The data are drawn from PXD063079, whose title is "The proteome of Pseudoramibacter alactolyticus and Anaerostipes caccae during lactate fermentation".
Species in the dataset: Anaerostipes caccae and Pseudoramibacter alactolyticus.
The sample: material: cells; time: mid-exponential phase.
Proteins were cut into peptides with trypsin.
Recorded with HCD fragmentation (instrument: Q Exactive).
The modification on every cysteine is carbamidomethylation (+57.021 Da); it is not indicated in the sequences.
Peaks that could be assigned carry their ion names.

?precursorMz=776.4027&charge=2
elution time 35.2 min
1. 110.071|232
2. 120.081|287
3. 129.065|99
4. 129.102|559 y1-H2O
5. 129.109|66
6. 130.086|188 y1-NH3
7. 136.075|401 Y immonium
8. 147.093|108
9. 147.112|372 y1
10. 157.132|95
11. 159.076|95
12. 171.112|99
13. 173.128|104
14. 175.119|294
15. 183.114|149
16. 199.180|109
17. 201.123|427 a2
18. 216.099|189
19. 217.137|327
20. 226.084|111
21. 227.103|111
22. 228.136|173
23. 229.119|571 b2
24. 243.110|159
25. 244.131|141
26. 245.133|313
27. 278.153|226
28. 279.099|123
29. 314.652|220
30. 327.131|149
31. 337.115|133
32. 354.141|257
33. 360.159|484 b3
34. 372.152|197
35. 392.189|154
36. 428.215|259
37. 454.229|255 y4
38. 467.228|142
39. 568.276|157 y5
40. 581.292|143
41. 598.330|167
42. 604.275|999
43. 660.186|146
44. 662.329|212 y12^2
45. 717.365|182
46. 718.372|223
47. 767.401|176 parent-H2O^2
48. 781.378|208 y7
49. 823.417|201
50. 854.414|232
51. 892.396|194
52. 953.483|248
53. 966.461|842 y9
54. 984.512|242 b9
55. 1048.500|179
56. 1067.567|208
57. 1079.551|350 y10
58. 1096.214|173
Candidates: {"EVMLLGQNVNSYGK": "fairly confident, 90%"}
PTMs: none
Molecular formula: C67H110N18O22S
Monoisotopic mass: 1550.7763 Da
Mass error: +9.4 ppm
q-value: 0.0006
Species: Anaerostipes caccae
Residues the ladder does not order: E1-V2, G6-Q7, N8-V9, S11-G13